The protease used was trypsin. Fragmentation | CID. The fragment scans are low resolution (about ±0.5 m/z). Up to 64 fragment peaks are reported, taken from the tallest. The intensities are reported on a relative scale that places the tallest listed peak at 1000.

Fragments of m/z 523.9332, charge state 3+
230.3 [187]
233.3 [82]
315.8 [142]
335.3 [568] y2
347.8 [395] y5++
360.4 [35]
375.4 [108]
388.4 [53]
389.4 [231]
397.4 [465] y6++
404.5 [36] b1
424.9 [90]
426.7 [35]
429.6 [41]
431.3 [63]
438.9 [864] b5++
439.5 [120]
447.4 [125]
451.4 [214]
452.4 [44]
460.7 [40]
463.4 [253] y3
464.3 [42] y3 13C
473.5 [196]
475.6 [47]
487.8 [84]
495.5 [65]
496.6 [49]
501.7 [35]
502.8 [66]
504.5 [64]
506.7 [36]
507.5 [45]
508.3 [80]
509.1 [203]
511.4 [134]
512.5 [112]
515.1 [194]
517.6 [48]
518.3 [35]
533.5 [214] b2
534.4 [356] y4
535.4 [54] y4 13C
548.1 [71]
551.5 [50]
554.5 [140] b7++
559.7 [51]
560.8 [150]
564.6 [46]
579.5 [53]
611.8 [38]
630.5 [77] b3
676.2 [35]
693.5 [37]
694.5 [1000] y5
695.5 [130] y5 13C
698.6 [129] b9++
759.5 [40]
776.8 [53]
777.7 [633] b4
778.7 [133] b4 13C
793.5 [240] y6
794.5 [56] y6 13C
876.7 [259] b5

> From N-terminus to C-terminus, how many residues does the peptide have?
Number of residues: 10.

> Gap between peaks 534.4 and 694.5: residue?
Gap: 160.1 | Match: cysteine (C) with carbamidomethylation | Residue mass: 160.0

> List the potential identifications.
[+304.2071]-VEPFVC[+57.0215]AQC[+57.0215]R
Confidence: 0.99

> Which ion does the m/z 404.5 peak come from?
Identity of m/z 404.5: b1 - the first residue (V), charge 1+.